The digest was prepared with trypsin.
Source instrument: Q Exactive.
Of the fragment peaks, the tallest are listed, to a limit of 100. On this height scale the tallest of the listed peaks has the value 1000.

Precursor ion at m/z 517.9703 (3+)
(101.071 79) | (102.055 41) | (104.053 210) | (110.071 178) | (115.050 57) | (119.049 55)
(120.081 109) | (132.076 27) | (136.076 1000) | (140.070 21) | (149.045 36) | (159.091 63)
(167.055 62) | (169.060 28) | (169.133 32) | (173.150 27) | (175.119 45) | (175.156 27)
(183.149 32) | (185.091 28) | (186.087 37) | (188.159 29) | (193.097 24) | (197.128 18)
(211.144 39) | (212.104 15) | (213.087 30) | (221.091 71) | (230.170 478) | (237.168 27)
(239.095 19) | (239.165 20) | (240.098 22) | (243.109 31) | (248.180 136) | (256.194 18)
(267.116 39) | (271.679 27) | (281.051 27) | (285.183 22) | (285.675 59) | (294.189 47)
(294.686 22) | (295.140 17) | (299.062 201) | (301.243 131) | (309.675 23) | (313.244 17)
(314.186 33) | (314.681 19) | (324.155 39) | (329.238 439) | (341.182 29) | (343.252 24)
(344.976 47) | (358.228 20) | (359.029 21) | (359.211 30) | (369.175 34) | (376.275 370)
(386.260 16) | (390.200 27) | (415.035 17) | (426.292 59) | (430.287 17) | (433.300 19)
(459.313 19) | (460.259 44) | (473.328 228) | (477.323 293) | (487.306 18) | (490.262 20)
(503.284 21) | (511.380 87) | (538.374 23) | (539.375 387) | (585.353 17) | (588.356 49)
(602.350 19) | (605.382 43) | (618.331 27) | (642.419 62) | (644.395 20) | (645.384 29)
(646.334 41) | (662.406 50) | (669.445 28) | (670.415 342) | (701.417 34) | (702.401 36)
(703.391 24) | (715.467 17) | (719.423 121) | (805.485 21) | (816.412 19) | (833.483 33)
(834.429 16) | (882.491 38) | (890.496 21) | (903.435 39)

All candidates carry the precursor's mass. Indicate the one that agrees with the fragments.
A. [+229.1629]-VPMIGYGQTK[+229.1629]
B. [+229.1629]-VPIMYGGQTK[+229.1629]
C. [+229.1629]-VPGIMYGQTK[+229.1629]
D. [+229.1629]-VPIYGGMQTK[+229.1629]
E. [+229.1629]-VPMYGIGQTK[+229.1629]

B, namely [+229.1629]-VPIMYGGQTK[+229.1629].

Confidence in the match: near certain
Labelled peaks:
376.275  y1
477.323  y2
239.165  y2(2+)
605.382  y3
662.406  y4
719.423  y5
882.491  y6
329.238  b1
426.292  b2
539.375  b3
670.415  b4
833.483  b5
890.496  b6
459.313  y2-H2O
588.356  y3-NH3
294.189  y3-H2O(2+)
644.395  y4-H2O
701.417  y5-H2O
702.401  y5-NH3
301.243  a1
511.380  a3
642.419  a4
805.485  a5
115.050  internal-GG
183.149  internal-PI-CO
186.087  internal-GQ
193.097  internal-YG-CO
211.144  internal-PI
221.091  internal-YG
243.109  internal-GGQ
101.071  imm(Q)
104.053  imm(M)
136.076  imm(Y)
230.170  tag ion